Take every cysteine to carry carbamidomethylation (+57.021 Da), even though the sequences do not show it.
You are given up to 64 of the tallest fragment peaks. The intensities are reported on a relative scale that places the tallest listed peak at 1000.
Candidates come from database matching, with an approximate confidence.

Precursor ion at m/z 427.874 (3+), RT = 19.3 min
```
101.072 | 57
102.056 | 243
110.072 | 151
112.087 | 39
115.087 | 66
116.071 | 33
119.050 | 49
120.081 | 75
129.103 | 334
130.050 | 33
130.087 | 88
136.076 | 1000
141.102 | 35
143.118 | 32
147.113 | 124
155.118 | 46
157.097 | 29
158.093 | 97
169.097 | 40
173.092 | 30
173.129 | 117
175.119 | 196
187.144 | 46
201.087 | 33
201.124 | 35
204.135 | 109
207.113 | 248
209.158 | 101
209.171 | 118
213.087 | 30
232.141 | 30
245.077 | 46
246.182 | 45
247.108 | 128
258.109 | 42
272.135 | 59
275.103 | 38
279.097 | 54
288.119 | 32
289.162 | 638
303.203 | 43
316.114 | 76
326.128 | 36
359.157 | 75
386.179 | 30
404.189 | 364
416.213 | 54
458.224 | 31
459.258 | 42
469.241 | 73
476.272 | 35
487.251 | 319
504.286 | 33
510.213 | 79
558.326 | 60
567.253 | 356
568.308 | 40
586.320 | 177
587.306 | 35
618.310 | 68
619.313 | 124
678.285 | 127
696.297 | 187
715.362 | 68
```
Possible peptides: {"KTGEAVEYDGGR": "99%"}
Modified residues: none
Chemical formula: C53H84N16O21
Calculated mass: 1280.5997 Da
Intensity explained: 61%
Bonds covered: 8 of 11
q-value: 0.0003
Measured neutral mass: 1280.600 Da
Order taken from the database: K1-E4
Fragment matches: {"102.056": "imm(E)", "112.087": "imm(R-NH3)", "136.076": "imm(Y)", "158.093": "y1-NH3", "173.092": "internal EA-CO", "175.119": "y1", "201.087": "internal EA", "232.141": "y2", "258.109": "internal GEA", "272.135": "y3-NH3", "279.097": "internal YD", "288.119": "internal TGE", "289.162": "y3", "359.157": "internal TGEA", "386.179": "y4-H2O", "404.189": "y4", "416.213": "b4", "459.258": "a5", "469.241": "b5-H2O", "487.251": "b5", "558.326": "a6", "567.253": "y5", "568.308": "b6-H2O", "586.320": "b6", "678.285": "y6-H2O", "696.297": "y6", "715.362": "b7"}

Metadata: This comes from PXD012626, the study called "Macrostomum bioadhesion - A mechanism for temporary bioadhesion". Sampled organism(s): Macrostomum lignano. Conditions of this sample: strain: DV1; material: tail tissue; extract: deglycosylated. The digestion used trypsin. Instrument: Q Exactive; fragmentation: HCD.